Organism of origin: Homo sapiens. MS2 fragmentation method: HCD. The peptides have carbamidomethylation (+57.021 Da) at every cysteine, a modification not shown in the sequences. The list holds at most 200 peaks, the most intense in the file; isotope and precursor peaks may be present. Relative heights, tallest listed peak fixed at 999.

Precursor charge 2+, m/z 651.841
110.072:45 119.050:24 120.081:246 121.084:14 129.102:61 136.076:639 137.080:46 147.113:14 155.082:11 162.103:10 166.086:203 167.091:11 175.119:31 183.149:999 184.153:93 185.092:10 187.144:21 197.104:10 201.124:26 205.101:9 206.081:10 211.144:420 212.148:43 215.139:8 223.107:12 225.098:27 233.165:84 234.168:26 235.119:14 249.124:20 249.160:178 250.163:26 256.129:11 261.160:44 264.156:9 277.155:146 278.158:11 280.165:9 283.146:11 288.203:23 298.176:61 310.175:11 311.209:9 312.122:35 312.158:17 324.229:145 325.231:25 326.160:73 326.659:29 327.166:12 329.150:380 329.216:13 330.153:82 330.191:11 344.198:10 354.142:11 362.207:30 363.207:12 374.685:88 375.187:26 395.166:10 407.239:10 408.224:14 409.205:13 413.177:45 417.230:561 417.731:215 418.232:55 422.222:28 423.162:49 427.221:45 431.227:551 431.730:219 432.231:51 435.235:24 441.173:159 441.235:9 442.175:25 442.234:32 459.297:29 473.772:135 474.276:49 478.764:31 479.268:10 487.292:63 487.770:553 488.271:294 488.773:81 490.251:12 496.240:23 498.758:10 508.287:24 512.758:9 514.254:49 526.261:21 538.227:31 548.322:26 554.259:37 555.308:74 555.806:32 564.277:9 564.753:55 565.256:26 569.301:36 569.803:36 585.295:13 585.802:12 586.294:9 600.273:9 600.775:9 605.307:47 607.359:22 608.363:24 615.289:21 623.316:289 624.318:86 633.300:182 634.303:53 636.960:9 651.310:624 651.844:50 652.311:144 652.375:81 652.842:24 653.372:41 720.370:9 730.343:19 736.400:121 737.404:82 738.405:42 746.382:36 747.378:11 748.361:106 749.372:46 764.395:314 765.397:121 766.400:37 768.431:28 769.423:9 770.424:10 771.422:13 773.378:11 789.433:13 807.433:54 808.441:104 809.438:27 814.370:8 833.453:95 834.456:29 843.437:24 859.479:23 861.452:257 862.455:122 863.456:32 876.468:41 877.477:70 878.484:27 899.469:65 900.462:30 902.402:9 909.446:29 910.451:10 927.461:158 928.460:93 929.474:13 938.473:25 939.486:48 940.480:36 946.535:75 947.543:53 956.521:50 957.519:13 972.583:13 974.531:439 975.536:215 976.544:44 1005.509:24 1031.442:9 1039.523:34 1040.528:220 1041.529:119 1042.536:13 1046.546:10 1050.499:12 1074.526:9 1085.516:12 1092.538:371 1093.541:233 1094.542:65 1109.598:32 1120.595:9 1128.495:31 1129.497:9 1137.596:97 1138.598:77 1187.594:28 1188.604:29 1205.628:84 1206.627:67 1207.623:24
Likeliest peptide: PISESHPILYF
Confidence: 99%
Modifications: none; Monoisotopic mass: 1301.6656 Da; Organism: Homo sapiens; Observed mass: 1301.667 Da
Peak identities:
- y1, 166.09
- y2, 329.15
- y3, 442.23
- y6, 789.43
- y7, 876.47
- y8, 1005.51
- y9, 1092.54
- y10, 1205.63
- b2, 211.14
- b3, 298.18
- b4, 427.22
- b5, 514.25
- b6++, 326.16
- b7, 748.36
- b7++, 374.69
- b8, 861.45
- b8++, 431.23
- b9, 974.53
- b9++, 487.77
- b10, 1137.60
- b10++, 569.30
- y9-H2O, 1074.53
- b3-H2O, 280.17
- b4-H2O, 409.21
- b5-H2O, 496.24
- b6-H2O, 633.30
- b8-H2O, 843.44
- b8-H2O++, 422.22
- b9-H2O, 956.52
- b9-H2O++, 478.76
- a2, 183.15
- a7, 720.37
- a8, 833.45
- a9, 946.54
- a10, 1109.60
- prec++, 651.84
- internal SH-CO, 197.10
- internal IS, 201.12
- internal SH, 225.10
- internal HP, 235.12
- internal LY-CO, 249.16
- internal LY, 277.16
- internal PIL, 324.23
- internal ESH, 354.14
- internal SHPI, 435.24
- internal SESH, 441.17
- internal PILY, 487.29
- imm(H), 110.07
- imm(F), 120.08
- imm(Y), 136.08
- imm(F) M+1, 121.08
- imm(Y) M+1, 137.08
- y1 M+1, 167.09
- a2 M+1, 184.15
- b2 M+1, 212.15
- internal LY-CO M+1, 250.16
- internal LY M+1, 278.16
- internal PIL M+1, 325.23
- b6++ M+1, 326.66
- y2 M+1, 330.15
- b7++ M+1, 375.19
- b8++ M+1, 431.73
- b8++ M+2, 432.23
- internal SESH M+1, 442.18
- b9-H2O++ M+1, 479.27
- b9++ M+1, 488.27
- b9++ M+2, 488.77
- b10++ M+1, 569.80
- b6-H2O M+1, 634.30
- a8 M+1, 834.46
- b8 M+1, 862.46
- b8 M+2, 863.46
- a9 M+1, 947.54
- b9-H2O M+1, 957.52
- b9 M+1, 975.54
- b9 M+2, 976.54
- y9 M+1, 1093.54
- y9 M+2, 1094.54
- b10 M+1, 1138.60
- y10 M+1, 1206.63
- y10 M+2, 1207.62